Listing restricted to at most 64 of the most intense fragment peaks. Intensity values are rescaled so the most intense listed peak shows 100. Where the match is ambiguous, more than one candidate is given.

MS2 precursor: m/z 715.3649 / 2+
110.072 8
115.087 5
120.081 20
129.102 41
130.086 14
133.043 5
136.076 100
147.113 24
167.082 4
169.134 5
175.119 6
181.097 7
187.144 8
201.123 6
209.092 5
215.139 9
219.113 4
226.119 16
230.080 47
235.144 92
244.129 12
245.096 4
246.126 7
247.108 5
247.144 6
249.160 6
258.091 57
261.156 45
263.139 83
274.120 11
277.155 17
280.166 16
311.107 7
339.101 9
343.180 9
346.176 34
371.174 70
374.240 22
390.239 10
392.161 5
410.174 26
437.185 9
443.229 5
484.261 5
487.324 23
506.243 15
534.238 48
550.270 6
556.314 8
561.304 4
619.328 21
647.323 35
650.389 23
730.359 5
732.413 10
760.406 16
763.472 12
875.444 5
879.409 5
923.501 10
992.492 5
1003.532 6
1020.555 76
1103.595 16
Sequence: VYM(+15.99)PC(+57.02)IYLLNK
Confidence: firm, 99%
Modifications: oxidation on M3 and carbamidomethylation on C5
Chemical formula: C66H104N14O17S2
Monoisotopic mass: 1428.7145 Da
Mass error: +0.5 ppm
Intensity explained: 79%
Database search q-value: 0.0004
Neutral mass: 1428.715 Da
Fragment ions: 129.102 y1-H2O; 130.086 y1-NH3; 133.043 imm. C(cam); 136.076 imm. Y; 147.113 y1; 235.144 a2; 244.129 y2-NH3; 245.096 int. M(+15.99)P; 246.126 int. C(+57.02)I-CO; 249.160 int. IY-CO; 258.091 int. PC(+57.02); 261.156 y2; 263.139 b2; 274.120 int. C(+57.02)I; 277.155 int. IY; 311.107 int. YM(+15.99); 346.176 b3-CH4SO; 371.174 int. PC(+57.02)I; 374.240 y3; 390.239 int. IYL; 392.161 b3-H2O; 410.174 b3; 437.185 int. C(+57.02)IY; 443.229 b4-CH4SO; 487.324 y4; 534.238 int. PC(+57.02)IY; 550.270 int. C(+57.02)IYL; 647.323 int. PC(+57.02)IYL; 650.389 y5; 760.406 int. PC(+57.02)IYLL; 763.472 y6; 879.409 b7-CH4SO; 923.501 y7; 992.492 b8-CH4SO; 1003.532 y8-NH3; 1020.555 y8; 1103.595 y9-CH4SO

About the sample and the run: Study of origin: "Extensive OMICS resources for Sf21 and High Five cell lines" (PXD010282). The study's record names Spodoptera frugiperda and Trichoplusia ni. Recorded for this sample: strain: Sf21; material: cells; extract: tryptic peptides, high pH reversed-phase prefractionated; method: MaxQuant Andromeda peak list, HCD FTMS. The proteins underwent trypsin digestion. Peaks come from MaxQuant's processed lists, in which most multiply charged fragments are given as 1+.